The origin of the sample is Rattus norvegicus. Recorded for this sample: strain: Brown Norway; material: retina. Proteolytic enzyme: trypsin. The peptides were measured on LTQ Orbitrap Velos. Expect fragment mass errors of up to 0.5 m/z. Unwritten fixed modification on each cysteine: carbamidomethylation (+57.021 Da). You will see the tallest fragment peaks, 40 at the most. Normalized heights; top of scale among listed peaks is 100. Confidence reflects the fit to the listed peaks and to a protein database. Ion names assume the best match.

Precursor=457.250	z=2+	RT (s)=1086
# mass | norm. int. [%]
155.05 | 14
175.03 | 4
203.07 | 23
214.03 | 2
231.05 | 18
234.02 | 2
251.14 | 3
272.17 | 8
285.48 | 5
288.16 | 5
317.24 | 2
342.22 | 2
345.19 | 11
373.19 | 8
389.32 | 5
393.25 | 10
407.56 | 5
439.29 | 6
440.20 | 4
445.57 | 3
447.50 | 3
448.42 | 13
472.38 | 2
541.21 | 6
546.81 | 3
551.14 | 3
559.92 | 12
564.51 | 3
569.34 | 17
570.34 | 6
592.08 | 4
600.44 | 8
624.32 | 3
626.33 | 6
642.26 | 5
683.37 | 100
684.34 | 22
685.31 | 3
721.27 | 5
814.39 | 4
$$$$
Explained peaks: y1 175.03, a2 203.07, b2 231.05, y2 272.17, b3 288.16, b4 345.19, y3 373.19, p-18^2 448.42, y4 472.38, b6 541.21, y5 569.34, y5+i 570.34, b7-18 624.32, y6 626.33, b7 642.26, y7 683.37, y7+i 684.34, b8-18 721.27, y8 814.39
Likeliest peptide: VMGGPVTPR
ID confidence: 0.99
Mods: none; Chemical formula: C39H68N12O11S; Protein match: Rhodopsin-sensitive cGMP 3',5'-cyclic phosphodiesterase subunit gamma (Pde6g, A6HLC9); Position in protein: 16-24; Order taken from the database: none